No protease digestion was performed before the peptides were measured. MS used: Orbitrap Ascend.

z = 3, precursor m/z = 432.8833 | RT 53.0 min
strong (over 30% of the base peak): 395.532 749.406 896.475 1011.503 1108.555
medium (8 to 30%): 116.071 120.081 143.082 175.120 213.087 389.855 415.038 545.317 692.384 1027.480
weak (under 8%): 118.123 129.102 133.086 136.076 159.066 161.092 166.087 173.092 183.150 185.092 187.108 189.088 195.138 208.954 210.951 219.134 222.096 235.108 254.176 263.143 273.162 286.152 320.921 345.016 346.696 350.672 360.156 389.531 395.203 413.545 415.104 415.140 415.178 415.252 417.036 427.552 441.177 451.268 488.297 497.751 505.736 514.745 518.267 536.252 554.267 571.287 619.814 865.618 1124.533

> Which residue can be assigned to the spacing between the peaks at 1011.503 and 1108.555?
Between the peaks lies a gap of 97.052, matching proline (P), for which the residue mass is 97.053.

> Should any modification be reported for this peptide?
No reportable modification.

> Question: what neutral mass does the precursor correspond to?
In daltons, 1295.628, from (m/z − 1.00728) × 3.

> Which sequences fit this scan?
STPDFGFGGQKR, high, 99%

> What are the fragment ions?
y1+ (175.120), y4+ (488.297), y5+ (545.317), y5++ (273.162), y6+ (692.384), y6++ (346.696), y7+ (749.406), y8+ (896.475), y9+ (1011.503), y10+ (1108.555), b2+ (189.088), a2+ (161.092), int. PD-CO (185.092), int. PD (213.087), int. PDF (360.156), immonium F (120.081)

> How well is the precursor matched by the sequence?
The calculated value is m/z 432.8826, and the resulting error is +1.7 ppm.